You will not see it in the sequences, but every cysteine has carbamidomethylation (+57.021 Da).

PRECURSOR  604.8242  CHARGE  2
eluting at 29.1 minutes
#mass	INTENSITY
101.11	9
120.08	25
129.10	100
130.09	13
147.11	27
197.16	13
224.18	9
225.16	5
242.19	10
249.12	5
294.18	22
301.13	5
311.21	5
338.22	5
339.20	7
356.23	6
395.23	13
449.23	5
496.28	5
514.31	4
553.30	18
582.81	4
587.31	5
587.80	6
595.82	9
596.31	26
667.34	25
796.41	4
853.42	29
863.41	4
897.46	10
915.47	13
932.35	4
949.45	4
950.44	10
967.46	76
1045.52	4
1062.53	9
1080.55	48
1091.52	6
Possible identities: {"KLNWNGTTFK": 0.99}
Elemental formula: C56H85N15O15; Theoretical neutral mass: 1207.6350 Da; Mass error: -0.9 ppm; Intensity explained: 92%; Backbone bonds with an ion: 9 of 9; Measured neutral mass: 1207.634 Da; Residues the ladder does not order: none
Fragment ions: y1 = 147.11, y2 = 294.18, y3 = 395.23, y4 = 496.28, y5 = 553.30, y6 = 667.34, y7 = 853.42, y8 = 967.46, y9 = 1080.55, b2 = 242.19, b3 = 356.23, b8 = 915.47, b9 = 1062.53, y1-H2O = 129.10, y1-NH3 = 130.09, y8-H2O = 949.45, y8-NH3 = 950.44, b2-H2O = 224.18, b2-NH3 = 225.16, b3-H2O = 338.22, b3-NH3 = 339.20, b7-H2O = 796.41, b8-H2O = 897.46, b8-H2O 2+ = 449.23, b9-NH3 = 1045.52, a1 = 101.11, precursor-H2O 2+ = 595.82, precursor-NH3 2+ = 596.31, internal TF = 249.12, internal NW = 301.13, imm F = 120.08

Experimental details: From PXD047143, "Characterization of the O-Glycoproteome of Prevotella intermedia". Sampled organism(s): Prevotella intermedia ATCC 25611 = DSM 20706. Cells lysed and fractionated; SDS-PAGE into 12 gel segments, in-gel trypsin digestion; Dionex UHPLC with Orbitrap Fusion Lumos, FAIMS, HCD/CID/ETD/EThcD. Conditions of this sample: strain: ATCC 25611. Proteolytic enzyme: trypsin. The instrument was Orbitrap Fusion Lumos.